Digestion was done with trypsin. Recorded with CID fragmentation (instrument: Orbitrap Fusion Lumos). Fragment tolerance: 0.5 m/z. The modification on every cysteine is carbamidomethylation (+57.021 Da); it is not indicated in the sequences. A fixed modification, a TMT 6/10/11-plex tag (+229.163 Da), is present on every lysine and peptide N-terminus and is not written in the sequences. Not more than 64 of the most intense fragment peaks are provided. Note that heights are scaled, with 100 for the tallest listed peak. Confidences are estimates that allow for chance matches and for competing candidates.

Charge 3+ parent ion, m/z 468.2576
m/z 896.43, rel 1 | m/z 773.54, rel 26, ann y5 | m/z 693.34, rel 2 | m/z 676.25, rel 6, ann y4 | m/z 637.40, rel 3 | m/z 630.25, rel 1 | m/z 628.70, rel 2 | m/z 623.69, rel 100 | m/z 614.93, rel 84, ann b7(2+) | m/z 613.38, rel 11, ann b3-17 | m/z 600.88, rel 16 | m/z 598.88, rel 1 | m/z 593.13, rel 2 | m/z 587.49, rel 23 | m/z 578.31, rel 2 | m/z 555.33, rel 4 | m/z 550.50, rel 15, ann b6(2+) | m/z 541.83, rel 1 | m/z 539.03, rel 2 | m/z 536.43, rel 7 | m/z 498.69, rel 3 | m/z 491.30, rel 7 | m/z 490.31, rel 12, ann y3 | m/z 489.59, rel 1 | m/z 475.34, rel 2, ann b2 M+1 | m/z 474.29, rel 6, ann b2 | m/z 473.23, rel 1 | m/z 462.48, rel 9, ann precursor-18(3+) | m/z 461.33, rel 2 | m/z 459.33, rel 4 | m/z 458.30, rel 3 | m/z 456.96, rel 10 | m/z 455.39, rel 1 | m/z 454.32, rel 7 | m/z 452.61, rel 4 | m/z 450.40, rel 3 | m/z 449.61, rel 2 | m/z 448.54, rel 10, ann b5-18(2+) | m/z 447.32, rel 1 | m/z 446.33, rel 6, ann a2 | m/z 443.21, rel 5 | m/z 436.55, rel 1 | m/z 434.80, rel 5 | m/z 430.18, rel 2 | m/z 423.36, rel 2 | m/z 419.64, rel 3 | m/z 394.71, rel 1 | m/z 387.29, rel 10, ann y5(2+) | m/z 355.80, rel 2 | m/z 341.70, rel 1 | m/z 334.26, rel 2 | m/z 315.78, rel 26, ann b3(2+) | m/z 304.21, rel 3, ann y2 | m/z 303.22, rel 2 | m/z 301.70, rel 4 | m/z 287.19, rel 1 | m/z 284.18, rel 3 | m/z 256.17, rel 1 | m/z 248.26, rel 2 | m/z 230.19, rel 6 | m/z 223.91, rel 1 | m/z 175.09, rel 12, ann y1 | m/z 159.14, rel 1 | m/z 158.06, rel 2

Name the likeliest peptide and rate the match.
PFRPWWER
Confidence: 99%

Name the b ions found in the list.
b2, b3, b6 and b7.

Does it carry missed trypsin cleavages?
No missed cleavages.